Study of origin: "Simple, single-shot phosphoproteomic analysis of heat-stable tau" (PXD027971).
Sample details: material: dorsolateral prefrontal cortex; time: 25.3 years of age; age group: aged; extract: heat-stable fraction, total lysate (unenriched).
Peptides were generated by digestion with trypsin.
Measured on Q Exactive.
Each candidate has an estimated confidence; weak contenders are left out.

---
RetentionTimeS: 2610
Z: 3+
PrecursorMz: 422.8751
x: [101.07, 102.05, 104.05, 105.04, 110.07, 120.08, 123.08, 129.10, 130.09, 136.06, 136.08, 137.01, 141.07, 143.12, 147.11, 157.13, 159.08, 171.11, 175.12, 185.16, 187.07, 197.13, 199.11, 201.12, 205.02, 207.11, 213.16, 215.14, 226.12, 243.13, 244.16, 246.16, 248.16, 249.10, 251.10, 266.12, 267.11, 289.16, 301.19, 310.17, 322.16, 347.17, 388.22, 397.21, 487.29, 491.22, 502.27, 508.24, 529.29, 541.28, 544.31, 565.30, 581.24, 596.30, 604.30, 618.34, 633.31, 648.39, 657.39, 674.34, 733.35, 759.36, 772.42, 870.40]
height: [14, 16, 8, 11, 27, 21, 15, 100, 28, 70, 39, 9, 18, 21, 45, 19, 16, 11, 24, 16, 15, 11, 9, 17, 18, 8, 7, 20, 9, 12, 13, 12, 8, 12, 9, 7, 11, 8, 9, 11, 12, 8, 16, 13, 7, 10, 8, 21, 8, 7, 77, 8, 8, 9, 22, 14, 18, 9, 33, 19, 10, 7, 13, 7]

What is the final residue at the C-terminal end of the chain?
K, lysine.

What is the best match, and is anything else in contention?
LEHQYAQSYK
Confidence: firm, 99%

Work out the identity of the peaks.
129.10 (y1-H2O), 147.11 (y1), 136.08 (Y immonium), 130.09 (y1-NH3), 110.07 (H immonium), 508.24 (y4-NH3), 215.14 (a2), 102.05 (E immonium), 101.07 (Q immonium), 397.21 (y3), 243.13 (b2), 310.17 (y2), 491.22 (b4-NH3), 596.30 (y5), 199.11 (y3^2), 759.36 (y6), 870.40 (b7)